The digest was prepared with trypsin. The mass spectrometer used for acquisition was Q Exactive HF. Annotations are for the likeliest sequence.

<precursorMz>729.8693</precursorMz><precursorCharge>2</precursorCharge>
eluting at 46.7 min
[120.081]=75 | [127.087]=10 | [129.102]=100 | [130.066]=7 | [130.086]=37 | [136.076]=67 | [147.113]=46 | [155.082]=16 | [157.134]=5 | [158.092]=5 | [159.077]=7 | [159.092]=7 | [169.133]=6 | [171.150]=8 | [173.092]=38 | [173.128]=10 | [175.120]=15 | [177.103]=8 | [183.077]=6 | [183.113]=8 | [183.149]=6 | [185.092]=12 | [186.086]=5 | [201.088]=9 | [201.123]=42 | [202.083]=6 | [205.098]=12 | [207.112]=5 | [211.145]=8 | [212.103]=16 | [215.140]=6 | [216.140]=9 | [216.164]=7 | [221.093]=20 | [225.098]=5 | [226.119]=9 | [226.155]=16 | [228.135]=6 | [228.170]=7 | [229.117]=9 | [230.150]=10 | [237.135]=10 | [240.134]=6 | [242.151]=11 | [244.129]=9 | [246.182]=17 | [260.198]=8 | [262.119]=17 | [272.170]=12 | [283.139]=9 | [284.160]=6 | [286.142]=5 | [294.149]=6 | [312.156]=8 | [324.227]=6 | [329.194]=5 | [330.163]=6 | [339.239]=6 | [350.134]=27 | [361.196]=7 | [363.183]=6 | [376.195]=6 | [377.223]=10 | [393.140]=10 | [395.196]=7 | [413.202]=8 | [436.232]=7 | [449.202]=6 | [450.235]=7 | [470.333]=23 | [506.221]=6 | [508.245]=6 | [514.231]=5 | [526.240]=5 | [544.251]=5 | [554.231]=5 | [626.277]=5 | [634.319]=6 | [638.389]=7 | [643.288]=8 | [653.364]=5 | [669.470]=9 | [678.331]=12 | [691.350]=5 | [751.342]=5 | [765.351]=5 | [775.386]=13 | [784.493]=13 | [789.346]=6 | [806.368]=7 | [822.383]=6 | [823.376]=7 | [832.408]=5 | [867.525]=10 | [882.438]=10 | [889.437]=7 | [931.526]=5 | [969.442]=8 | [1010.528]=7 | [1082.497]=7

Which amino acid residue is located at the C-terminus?
Lysine, written K.

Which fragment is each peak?
129.102 y1-H2O | 130.086 y1-NH3 | 136.076 Y immonium | 147.113 y1 | 221.093 b2 | 228.170 y2-H2O | 246.182 y2 | 286.142 GEV internal | 350.134 b3 | 376.195 y6-NH3^2+ | 377.223 y3 | 393.140 NDY internal | 449.202 b4 | 506.221 NDYI internal | 653.364 y5 | 691.350 b6 | 789.346 b7-NH3 | 806.368 b7 | 882.438 y7 | 969.442 b8 | 1010.528 y8 | 1082.497 b9

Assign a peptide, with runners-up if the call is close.
  YGEVKNDYIMVK (secure)

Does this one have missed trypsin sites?
Yes: after K5 (1 in all).